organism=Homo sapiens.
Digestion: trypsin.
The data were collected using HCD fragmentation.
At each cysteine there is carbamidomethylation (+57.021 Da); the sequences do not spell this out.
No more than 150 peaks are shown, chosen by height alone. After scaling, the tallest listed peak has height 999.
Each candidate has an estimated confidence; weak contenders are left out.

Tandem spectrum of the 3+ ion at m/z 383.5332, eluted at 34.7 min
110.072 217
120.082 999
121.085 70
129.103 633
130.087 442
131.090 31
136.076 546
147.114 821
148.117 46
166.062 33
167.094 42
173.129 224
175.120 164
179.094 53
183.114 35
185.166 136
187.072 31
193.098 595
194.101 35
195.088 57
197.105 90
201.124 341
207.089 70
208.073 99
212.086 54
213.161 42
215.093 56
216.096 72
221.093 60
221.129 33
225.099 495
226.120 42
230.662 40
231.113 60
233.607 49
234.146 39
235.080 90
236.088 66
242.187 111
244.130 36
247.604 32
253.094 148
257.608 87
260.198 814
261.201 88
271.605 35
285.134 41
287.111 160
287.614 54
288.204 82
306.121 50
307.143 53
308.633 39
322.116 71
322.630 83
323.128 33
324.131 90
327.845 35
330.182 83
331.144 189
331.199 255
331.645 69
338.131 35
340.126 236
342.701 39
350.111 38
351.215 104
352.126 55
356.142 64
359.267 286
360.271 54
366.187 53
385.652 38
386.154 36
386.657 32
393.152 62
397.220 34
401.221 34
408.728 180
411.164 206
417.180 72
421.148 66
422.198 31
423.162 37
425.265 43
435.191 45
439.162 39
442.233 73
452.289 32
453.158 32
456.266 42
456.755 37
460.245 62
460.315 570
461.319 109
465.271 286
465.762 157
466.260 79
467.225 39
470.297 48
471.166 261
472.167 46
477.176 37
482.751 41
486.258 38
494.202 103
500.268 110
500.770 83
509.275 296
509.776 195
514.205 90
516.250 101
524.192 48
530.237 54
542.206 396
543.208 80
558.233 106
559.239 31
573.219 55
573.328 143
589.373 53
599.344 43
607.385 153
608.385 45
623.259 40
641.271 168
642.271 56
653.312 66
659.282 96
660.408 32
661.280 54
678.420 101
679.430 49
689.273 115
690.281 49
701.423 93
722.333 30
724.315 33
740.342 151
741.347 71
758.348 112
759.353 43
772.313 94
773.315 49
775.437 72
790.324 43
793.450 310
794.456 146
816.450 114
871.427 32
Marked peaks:
* 147.114 = y1
* 260.198 = y2
* 359.267 = y3
* 460.315 = y4
* 230.662 = y4++
* 607.385 = y5
* 678.420 = y6
* 793.450 = y7
* 465.762 = y8++
* 509.275 = y9++
* 356.142 = b3
* 471.166 = b4
* 236.088 = b4++
* 542.206 = b5
* 271.605 = b5++
* 689.273 = b6
* 790.324 = b7
* 129.103 = y1-H2O
* 130.087 = y1-NH3
* 242.187 = y2-H2O
* 589.373 = y5-H2O
* 660.408 = y6-H2O
* 331.199 = y6-NH3++
* 775.437 = y7-H2O
* 456.755 = y8-H2O++
* 500.268 = y9-H2O++
* 338.131 = b3-H2O
* 453.158 = b4-H2O
* 524.192 = b5-H2O
* 772.313 = b7-H2O
* 661.280 = a6
* 173.129 = internal-TV-CO
* 183.114 = internal-TV-H2O
* 185.166 = internal-VI-CO
* 187.072 = internal-DA
* 197.105 = internal-SH-CO
* 201.124 = internal-TV
* 207.089 = internal-SH-H2O
* 213.161 = internal-VI
* 225.099 = internal-SH
* 253.094 = internal-HD
* 322.116 = internal-SHD-H2O
* 324.131 = internal-HDA
* 340.126 = internal-SHD
* 411.164 = internal-SHDA
* 435.191 = internal-DAFT
* 110.072 = Imm-H
* 120.082 = Imm-F
* 121.085 = Imm-F isotope
* 131.090 = y1-NH3 isotope
* 148.117 = y1 isotope
* 261.201 = y2 isotope
* 360.271 = y3 isotope
* 461.319 = y4 isotope
* 466.260 = y8++ isotope
* 472.167 = b4 isotope
* 500.770 = y9-H2O++ isotope
* 509.776 = y9++ isotope
* 543.208 = b5 isotope
* 608.385 = y5 isotope
* 690.281 = b6 isotope
* 773.315 = b7-H2O isotope
* 794.456 = y7 isotope
Top candidate: MSHDAFTVIK, secure
Modifications: none | Chemical formula: C51H81N13O15S | Intensity explained: 62% | From protein: DNA polymerase eta (POLH, Q9Y253) | Protein positions: 395-404 | Protein's organism: Homo sapiens